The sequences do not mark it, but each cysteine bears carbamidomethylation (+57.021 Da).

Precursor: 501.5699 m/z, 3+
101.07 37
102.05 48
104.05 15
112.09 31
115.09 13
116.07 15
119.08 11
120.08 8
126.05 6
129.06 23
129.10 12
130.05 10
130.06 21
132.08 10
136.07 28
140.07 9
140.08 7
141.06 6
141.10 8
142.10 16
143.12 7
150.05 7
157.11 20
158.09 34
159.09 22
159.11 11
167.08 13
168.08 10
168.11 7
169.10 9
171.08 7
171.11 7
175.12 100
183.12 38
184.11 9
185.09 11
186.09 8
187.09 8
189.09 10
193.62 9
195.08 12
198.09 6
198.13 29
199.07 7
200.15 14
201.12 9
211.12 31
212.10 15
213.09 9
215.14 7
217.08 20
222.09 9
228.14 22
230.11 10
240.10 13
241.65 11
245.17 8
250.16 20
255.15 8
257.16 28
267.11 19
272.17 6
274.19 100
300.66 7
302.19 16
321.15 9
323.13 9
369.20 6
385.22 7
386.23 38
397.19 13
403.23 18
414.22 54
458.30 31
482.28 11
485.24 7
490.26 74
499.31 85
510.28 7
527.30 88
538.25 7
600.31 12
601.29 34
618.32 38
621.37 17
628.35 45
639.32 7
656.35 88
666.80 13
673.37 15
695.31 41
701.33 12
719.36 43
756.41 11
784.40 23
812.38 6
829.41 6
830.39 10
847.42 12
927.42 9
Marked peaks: {"y1": 175.12, "y3": 485.24, "y8++": 538.25, "y11++": 666.80, "y12++": 695.31, "b2": 171.11, "y1-H2O": 157.11, "y1-NH3": 158.09, "y2-NH3": 321.15, "y7-NH3": 927.42, "a2": 143.12, "immonium E": 102.05, "immonium M": 104.05, "immonium R-NH3": 112.09, "immonium F": 120.08, "immonium Y": 136.07}
Best match: LGGAEMSRSEFYR
Confidence: very likely
Mods: none; Calculated mass: 1501.6984 Da; Bond coverage: 5 of 12; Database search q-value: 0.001; From protein: Small ribosomal subunit protein uS3 (rpsC, Q9L0D4); Organism: Streptomyces coelicolor; Precursor neutral mass: 1501.688 Da; Order not shown by the fragments: G3-E5, M6-E10, F11-Y12

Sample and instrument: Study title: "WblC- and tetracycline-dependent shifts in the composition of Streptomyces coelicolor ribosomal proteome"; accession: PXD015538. Organism: Streptomyces coelicolor A3(2). Recorded for this sample: strain: A3(2); material: 70S ribosome fraction; genotype: wild type; treatment: untreated. The digest was prepared with trypsin. Instrument: Q Exactive (fragmentation by HCD).